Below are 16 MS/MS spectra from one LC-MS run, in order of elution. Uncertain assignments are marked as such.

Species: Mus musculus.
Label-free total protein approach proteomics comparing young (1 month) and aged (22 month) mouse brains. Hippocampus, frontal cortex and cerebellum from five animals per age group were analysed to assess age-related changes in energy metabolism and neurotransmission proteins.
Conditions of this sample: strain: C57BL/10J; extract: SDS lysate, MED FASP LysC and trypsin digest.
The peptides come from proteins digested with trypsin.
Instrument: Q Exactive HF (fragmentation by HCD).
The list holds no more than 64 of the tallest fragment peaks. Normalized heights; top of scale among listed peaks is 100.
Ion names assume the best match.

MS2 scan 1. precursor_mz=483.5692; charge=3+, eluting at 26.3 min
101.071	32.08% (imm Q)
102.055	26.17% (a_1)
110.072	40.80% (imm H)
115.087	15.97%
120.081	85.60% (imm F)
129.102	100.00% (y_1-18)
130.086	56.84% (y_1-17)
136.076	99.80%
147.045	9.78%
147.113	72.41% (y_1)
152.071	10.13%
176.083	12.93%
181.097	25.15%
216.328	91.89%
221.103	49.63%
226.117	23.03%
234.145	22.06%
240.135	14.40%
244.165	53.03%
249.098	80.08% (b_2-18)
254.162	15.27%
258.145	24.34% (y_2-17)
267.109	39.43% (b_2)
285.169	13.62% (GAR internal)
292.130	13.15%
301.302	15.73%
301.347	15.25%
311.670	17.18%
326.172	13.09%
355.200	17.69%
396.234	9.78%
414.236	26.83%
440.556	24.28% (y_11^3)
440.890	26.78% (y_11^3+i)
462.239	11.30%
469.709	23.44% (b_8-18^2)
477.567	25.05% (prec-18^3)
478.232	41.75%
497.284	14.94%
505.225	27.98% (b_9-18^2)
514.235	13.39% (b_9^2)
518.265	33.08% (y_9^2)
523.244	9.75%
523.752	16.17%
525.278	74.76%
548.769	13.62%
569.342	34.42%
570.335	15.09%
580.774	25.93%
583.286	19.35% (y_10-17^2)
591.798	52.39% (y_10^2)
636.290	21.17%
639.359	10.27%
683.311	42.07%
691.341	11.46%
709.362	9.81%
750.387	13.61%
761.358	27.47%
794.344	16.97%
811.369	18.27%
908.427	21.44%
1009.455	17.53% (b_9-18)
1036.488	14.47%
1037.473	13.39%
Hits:
  EHFGAREEAFQK (prob. 90%)
Modified residues: none; Protein's organism: Mus musculus

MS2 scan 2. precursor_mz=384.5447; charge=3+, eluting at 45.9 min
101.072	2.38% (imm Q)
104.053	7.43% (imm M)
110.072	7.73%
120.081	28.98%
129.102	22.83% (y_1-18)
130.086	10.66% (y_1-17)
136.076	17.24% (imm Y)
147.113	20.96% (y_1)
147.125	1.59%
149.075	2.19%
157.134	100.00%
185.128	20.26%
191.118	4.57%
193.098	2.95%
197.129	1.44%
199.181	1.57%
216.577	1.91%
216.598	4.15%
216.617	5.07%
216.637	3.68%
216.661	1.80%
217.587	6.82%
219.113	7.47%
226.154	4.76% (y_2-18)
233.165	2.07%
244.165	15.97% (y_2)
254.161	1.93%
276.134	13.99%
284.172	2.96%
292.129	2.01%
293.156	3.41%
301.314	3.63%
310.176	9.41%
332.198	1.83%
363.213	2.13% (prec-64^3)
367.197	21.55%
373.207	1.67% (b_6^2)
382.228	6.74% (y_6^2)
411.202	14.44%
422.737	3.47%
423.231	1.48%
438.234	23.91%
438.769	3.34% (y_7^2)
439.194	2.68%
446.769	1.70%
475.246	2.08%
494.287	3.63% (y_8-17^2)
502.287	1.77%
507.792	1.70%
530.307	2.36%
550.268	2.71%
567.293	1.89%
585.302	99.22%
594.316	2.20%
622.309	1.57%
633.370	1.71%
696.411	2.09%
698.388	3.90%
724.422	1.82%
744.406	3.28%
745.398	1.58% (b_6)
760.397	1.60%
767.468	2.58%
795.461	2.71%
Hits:
  M[+15.9949]QLSRIYPK (prob. 95%)
Modified residues: oxidation on M1

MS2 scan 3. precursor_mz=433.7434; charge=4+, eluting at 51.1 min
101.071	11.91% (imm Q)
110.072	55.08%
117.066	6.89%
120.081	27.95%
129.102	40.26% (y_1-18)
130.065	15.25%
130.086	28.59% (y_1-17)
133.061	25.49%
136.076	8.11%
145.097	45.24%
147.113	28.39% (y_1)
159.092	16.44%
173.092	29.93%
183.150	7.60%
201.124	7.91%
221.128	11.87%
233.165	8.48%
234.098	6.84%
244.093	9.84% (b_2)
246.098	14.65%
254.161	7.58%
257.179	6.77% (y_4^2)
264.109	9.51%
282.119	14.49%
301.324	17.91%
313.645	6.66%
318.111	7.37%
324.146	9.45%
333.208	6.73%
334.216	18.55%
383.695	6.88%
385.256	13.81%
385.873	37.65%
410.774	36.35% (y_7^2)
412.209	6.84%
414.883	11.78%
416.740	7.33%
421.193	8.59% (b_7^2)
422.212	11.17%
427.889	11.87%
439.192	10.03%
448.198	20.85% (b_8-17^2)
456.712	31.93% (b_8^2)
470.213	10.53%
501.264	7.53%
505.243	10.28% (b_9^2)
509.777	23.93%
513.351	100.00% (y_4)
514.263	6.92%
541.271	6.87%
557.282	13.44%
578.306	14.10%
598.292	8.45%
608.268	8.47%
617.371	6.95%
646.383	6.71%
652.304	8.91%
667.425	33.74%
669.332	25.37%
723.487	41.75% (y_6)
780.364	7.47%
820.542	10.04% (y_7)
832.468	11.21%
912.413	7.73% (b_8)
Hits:
  DQQRPSEAPPIPRLK (prob. 90%)
Modified residues: none; Protein's organism: Mus musculus

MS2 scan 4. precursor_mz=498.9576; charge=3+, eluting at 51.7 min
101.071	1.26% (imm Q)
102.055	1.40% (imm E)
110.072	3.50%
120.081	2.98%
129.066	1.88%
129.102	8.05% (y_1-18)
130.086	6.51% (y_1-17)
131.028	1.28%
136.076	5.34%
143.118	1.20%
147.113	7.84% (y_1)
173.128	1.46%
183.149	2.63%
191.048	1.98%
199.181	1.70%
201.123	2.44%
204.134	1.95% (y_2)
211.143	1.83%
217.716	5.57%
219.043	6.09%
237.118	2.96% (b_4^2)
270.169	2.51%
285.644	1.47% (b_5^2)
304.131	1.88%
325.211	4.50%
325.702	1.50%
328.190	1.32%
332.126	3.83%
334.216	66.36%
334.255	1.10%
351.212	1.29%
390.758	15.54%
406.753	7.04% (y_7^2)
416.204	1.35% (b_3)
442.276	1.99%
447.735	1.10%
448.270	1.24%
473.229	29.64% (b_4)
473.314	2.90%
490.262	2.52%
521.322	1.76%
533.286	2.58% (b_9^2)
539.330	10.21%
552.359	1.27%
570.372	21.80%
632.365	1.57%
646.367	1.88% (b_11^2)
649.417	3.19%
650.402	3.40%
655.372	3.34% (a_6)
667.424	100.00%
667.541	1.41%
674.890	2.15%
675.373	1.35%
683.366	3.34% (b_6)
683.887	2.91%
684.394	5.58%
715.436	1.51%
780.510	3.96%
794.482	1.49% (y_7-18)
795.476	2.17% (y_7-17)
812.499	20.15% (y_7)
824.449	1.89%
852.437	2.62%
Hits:
  RMQGPIPERILGK (prob. 99%)
Modified residues: none; Protein's organism: Mus musculus

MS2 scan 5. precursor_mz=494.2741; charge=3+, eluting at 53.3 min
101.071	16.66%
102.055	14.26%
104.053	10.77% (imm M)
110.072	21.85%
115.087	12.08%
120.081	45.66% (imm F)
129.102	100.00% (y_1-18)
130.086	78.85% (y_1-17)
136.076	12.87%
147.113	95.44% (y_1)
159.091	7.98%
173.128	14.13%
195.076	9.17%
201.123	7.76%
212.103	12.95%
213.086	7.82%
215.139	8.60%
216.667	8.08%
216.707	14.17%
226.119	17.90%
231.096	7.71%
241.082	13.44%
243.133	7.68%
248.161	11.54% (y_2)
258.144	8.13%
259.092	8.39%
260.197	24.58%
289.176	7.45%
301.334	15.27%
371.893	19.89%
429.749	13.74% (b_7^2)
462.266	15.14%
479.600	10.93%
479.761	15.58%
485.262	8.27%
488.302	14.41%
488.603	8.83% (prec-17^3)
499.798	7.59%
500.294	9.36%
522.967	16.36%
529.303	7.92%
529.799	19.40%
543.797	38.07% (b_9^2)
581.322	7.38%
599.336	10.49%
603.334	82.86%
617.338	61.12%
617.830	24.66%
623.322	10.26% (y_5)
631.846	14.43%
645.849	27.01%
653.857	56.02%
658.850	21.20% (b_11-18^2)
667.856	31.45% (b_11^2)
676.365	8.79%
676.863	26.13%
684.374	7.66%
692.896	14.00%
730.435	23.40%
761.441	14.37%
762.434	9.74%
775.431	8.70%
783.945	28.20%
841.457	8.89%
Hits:
  TSRFLPRPMFTK (prob. 90%)
Modified residues: none; Protein's organism: Mus musculus

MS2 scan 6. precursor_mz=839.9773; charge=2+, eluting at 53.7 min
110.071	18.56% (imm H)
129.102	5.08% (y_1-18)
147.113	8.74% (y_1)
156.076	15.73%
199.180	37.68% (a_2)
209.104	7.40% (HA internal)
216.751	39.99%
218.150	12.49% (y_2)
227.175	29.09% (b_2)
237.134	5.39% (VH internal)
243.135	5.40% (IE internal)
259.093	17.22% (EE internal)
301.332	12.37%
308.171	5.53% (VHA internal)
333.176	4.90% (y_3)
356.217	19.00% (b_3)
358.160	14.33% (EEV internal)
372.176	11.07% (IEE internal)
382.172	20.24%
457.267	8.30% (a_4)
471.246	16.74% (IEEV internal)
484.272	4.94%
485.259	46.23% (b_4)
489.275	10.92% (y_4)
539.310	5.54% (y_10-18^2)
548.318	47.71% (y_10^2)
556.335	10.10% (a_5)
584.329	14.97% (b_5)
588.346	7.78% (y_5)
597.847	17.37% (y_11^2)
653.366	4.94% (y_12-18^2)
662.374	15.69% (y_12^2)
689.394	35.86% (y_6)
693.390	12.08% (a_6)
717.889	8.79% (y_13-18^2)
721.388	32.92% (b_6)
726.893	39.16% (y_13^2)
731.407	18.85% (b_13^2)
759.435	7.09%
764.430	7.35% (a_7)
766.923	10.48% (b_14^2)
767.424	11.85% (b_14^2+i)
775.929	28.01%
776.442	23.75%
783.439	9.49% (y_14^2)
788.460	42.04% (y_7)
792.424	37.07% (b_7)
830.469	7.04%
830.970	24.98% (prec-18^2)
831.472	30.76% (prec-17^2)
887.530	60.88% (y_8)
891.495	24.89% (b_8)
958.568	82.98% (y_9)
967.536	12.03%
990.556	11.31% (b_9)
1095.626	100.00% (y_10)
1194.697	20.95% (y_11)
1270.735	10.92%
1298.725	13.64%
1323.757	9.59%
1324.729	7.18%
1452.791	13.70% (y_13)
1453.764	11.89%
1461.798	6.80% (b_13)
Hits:
  LIEEVHAVVTVRDAK (prob. 99%)
Modified residues: none; Protein's organism: Mus musculus

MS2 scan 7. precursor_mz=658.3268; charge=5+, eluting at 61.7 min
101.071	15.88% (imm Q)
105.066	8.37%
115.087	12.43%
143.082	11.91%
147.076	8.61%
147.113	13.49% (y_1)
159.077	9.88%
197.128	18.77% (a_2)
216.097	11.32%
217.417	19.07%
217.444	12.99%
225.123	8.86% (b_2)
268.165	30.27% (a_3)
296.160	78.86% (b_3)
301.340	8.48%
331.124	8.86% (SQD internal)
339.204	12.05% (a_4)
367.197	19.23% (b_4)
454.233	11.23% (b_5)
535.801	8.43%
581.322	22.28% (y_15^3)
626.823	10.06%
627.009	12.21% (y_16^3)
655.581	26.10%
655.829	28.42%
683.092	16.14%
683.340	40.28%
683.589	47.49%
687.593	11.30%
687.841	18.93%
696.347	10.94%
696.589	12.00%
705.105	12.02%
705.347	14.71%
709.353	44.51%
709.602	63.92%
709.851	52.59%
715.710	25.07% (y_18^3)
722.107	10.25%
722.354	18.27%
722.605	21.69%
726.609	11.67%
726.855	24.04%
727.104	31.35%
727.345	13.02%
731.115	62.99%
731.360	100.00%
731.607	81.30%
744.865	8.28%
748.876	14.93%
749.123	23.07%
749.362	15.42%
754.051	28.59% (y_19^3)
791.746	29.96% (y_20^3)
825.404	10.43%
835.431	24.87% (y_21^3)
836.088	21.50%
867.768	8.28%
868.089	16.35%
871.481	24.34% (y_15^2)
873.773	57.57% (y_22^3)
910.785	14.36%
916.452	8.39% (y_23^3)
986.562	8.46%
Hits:
  [-17.0265]-QLAASSQDMIDHEHPESTRLTIRQAQVDK (prob. 90%)
Modified residues: cyclisation to pyroglutamate on the N-terminus; Protein's organism: Mus musculus

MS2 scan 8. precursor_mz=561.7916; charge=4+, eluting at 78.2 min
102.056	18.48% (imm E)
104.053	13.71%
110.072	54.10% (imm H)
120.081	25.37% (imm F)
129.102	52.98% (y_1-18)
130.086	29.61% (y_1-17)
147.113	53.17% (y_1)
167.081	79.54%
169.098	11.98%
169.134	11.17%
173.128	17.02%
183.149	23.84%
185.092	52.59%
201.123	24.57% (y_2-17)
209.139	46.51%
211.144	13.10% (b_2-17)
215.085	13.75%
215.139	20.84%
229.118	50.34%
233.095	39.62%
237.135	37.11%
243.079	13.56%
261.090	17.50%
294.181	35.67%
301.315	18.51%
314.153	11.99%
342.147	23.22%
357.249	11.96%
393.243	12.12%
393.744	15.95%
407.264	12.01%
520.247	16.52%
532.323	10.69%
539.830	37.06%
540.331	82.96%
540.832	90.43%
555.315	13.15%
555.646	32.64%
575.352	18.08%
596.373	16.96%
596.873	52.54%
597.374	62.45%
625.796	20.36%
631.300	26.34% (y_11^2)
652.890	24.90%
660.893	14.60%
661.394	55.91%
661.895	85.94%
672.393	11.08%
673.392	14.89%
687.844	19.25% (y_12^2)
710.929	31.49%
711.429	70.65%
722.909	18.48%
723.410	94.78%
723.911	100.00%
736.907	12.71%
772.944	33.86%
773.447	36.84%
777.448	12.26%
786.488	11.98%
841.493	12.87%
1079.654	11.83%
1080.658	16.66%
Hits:
  KVDGQQTIIACIESHQFQAK (prob. 60%)

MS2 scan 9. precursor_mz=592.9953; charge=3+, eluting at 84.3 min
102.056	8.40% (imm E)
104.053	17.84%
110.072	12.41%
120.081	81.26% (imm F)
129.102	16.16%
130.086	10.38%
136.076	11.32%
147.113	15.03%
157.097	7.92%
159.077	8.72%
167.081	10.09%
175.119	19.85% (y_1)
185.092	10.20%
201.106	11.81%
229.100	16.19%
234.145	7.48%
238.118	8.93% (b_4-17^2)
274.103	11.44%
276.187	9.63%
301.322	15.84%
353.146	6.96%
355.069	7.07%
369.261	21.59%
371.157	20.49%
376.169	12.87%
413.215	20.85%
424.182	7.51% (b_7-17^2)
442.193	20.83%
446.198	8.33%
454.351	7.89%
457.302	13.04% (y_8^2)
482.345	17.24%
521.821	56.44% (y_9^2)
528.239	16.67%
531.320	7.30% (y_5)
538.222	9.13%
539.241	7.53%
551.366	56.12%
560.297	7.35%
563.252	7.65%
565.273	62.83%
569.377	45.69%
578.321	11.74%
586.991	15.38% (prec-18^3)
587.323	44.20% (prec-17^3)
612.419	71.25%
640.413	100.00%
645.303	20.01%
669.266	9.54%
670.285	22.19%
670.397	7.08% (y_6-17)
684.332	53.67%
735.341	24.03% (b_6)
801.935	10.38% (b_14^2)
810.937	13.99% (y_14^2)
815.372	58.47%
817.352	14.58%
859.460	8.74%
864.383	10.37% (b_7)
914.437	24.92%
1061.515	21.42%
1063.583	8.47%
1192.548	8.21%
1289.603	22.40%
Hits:
  RTSFQDELIRAITAR (prob. 90%)
Modified residues: none; Protein's organism: Mus musculus

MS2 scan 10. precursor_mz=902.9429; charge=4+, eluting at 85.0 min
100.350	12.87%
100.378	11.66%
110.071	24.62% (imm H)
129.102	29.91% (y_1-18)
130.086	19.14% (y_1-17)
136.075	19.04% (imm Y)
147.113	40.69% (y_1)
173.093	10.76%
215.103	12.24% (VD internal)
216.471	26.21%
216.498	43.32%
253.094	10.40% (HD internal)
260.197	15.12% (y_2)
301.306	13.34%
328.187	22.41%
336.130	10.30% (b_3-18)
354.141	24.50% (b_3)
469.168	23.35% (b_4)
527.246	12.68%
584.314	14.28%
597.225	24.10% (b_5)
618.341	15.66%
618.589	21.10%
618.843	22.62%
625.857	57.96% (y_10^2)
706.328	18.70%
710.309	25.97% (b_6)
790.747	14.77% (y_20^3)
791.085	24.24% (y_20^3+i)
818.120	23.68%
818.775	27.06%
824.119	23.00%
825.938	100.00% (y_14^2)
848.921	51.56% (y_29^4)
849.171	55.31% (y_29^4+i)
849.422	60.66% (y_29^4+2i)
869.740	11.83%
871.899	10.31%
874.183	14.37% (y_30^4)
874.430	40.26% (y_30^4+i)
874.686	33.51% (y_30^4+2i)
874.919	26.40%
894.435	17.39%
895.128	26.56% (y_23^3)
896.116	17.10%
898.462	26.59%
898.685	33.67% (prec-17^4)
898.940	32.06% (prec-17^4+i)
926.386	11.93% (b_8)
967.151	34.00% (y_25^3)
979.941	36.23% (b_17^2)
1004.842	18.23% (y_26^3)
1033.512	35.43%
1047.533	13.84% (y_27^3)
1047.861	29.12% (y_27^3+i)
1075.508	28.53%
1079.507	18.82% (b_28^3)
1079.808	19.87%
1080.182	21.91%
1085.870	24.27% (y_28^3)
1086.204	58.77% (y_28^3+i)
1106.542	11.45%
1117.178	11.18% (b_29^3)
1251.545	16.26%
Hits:
  DTHDQLSEPSEVRSYVDPSTDERLSYTQLLK (prob. 90%)
Modified residues: none; Protein's organism: Mus musculus

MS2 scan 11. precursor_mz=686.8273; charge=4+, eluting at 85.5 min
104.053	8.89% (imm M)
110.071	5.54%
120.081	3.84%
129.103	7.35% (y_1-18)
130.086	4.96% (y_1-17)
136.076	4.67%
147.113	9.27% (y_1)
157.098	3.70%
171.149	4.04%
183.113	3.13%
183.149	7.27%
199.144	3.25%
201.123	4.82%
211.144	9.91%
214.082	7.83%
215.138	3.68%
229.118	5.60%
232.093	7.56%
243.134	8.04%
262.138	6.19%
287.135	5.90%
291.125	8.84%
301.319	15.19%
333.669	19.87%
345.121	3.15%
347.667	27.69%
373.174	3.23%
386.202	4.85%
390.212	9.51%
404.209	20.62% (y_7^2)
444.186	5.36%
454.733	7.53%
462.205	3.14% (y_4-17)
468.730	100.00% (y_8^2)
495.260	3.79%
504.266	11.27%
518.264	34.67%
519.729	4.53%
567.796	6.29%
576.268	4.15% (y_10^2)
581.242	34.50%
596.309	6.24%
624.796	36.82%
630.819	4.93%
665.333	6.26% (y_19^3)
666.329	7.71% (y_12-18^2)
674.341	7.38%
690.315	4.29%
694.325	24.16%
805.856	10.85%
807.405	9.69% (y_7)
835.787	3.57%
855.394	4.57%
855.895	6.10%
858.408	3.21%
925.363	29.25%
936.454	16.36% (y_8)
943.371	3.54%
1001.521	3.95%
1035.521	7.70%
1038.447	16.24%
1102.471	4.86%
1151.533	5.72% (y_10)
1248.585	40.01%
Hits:
  ATSETSSSTSASLKGPTSQESQLNAM[+15.9949]K (prob. 55%)
  ATSETSSSTSASLKGTPSQESQLNAM[+15.9949]K (prob. 5%)
Two adjacent residues could be the other way round.

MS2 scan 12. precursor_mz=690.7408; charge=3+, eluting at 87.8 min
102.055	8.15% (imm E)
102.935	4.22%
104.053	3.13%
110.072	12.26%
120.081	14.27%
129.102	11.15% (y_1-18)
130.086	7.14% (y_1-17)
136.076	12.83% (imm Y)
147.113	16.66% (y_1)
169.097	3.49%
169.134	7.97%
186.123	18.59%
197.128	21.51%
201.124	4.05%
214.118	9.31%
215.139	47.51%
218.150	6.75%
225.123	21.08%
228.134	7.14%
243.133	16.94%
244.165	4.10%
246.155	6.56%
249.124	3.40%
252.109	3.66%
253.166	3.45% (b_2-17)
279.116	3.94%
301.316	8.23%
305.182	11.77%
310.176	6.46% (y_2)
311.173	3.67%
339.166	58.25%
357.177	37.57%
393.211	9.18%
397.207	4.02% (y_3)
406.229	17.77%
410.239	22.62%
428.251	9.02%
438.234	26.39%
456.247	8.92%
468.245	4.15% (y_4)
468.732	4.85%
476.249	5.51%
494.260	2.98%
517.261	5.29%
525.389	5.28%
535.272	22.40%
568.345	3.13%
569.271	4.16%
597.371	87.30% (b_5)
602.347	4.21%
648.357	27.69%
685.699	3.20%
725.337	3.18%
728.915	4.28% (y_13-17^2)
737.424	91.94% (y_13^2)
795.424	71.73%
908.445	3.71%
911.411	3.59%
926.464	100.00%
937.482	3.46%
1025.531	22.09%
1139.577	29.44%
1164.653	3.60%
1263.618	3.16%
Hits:
  IRIVDPRLGIVLQEASYK (prob. 90%)
Modified residues: none; Protein's organism: Mus musculus
Likely interfering peptide: ELNVMFIETSAK, 2+, precursor 691.36. Ions: y_2 (218.15), b_2 (243.13), y_3 (305.18), b_3 (357.18), y_4 (406.23), b_4 (456.25), y_5 (535.27), y_6 (648.36), y_7 (795.42), y_8 (926.46), y_9 (1025.53), y_10 (1139.58)

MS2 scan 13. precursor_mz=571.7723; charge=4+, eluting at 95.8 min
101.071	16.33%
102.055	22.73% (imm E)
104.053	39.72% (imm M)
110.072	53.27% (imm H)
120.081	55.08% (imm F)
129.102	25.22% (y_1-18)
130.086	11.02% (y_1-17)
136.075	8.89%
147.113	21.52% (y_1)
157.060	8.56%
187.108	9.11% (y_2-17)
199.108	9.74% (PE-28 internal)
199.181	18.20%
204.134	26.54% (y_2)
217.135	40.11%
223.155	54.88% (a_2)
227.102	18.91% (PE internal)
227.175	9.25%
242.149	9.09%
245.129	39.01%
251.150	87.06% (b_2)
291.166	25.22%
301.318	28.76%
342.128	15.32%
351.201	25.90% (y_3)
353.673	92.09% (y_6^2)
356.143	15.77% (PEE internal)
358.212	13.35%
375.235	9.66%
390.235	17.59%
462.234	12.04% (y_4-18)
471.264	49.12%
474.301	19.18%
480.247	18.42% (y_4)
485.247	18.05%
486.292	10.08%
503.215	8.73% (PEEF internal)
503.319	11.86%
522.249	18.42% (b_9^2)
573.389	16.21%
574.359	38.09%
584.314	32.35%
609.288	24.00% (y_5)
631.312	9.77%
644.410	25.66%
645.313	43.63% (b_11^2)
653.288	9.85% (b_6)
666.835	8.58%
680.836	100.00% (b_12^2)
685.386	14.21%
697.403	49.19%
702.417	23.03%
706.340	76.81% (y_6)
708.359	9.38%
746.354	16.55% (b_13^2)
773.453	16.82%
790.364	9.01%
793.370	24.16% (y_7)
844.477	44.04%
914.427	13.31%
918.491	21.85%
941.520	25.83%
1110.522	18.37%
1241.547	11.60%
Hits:
  HLSAEDFSRVFAMSPEEFGK (prob. 99%)
Modified residues: none; Protein's organism: Mus musculus

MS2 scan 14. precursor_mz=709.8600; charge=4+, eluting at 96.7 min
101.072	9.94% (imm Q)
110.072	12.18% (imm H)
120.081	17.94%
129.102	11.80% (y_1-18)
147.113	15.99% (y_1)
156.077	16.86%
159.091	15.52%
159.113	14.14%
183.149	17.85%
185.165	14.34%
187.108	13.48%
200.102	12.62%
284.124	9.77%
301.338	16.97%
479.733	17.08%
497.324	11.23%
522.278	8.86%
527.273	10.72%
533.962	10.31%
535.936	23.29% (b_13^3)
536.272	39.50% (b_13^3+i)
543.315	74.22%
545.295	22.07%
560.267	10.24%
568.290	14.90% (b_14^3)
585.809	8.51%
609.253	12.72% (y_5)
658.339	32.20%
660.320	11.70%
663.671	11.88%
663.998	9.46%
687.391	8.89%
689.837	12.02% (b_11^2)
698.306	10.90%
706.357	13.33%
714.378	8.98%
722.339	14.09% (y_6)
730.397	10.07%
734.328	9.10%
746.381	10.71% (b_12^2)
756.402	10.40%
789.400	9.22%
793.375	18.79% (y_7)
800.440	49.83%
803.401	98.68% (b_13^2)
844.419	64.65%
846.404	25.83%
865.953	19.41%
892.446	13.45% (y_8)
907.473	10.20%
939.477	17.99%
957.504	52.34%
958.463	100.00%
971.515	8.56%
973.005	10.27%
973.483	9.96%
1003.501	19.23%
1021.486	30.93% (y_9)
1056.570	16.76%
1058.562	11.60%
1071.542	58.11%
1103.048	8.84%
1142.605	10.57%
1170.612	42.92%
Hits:
  RIPVMYQHHTDLNPIEVAIDEMSK (prob. 90%)
Modified residues: none; Protein's organism: Mus musculus
Likely interfering peptide: GRIAVGSDSDLVIWDPDALK, 3+, precursor 709.70. Ions: y_5 (543.32), y_6 (658.34), b_8 (756.40), y_7 (844.42), y_8 (957.50), b_10 (958.46), y_9 (1056.57), b_11 (1071.54), b_12 (1170.61)

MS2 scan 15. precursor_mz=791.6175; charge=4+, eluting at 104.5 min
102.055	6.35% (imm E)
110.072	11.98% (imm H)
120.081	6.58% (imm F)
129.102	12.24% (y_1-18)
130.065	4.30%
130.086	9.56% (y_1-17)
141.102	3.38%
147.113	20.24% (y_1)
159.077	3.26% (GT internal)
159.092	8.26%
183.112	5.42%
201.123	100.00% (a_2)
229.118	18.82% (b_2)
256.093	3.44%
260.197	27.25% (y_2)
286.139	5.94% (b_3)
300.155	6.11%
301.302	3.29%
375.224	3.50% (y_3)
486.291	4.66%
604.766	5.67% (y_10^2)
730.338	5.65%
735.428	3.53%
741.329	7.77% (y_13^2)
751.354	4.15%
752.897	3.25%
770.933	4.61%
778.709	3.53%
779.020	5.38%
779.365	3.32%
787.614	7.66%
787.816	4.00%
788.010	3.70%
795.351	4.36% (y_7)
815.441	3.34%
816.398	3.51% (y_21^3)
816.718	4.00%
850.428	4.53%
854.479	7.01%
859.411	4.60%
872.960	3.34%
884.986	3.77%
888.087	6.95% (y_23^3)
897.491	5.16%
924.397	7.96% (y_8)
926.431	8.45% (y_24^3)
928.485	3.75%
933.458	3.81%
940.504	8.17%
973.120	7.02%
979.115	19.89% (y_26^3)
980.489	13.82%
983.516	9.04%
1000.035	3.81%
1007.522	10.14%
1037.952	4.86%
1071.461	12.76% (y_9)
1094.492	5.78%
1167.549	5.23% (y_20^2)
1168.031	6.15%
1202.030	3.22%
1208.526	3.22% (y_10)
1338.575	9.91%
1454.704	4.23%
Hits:
  DLGTDSQIFISRAYDATTHFETTCDDIK (prob. 99%)
Modified residues: none; Protein's organism: Mus musculus

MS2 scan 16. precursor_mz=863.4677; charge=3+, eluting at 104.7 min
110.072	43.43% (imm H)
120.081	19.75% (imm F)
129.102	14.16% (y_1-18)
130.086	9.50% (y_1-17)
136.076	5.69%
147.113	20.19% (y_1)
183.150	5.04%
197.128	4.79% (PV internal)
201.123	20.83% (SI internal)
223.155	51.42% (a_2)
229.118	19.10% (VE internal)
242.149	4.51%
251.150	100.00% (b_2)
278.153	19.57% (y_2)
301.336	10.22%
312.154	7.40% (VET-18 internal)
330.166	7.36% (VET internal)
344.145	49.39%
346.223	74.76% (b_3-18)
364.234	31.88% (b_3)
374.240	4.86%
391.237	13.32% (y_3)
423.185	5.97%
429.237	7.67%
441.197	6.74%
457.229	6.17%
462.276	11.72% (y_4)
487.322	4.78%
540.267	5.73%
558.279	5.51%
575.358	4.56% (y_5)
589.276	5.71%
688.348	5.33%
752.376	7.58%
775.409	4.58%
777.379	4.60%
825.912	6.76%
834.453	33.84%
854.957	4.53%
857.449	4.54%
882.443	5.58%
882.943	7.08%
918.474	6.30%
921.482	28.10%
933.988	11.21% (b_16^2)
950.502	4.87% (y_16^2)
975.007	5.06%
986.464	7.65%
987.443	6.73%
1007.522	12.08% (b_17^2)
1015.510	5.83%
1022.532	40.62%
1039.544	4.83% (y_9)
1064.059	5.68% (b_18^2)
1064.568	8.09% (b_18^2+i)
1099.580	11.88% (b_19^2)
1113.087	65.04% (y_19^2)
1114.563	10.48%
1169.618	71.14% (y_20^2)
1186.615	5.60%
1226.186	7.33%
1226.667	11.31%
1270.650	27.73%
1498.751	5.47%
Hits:
  HLLPVETQRFQSISTEFLALMK (prob. 99%)
Modified residues: none; Protein's organism: Mus musculus